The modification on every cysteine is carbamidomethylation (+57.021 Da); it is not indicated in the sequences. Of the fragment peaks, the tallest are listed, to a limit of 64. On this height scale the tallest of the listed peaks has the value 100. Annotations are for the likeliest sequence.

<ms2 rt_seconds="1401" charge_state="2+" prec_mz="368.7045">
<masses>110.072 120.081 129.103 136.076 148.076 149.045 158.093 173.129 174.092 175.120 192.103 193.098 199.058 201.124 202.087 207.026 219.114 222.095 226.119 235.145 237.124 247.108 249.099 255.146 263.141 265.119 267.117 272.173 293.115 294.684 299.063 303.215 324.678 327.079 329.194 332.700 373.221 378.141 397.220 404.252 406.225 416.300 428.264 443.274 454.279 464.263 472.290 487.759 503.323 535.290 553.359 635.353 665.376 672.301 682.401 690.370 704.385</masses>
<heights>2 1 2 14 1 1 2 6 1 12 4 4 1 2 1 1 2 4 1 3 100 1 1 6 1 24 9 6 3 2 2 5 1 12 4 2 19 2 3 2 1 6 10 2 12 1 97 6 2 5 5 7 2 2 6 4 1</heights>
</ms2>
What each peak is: 175.120 = y1+, 272.173 = y2+, 373.221 = y3+, 472.290 = y4+, 635.353 = y5+, 265.119 = b2+, 158.093 = y1-NH3+, 255.146 = y2-NH3+, 454.279 = y4-H2O+, 247.108 = b2-H2O+, 237.124 = a2+, 173.129 = int VT-CO, 201.124 = int VT, 235.145 = int YV-CO, 263.141 = int YV, 136.076 = Y immonium
Putative peptide: TYVTPR
Confidence: firm
Elemental formula: C33H53N9O10
Theoretical neutral mass: 735.3915 Da
Share of listed intensity explained: 71%
Backbone bonds with an ion: 5 of 5
From protein: Small ribosomal subunit protein uS4 (RPS9, P46781)
Residues: 12-17
Observed mass: 735.394 Da
Order not fixed by the main ion series: none

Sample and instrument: The sample originates from Homo sapiens. enzyme=trypsin. For these spectra the fragmentation method was HCD.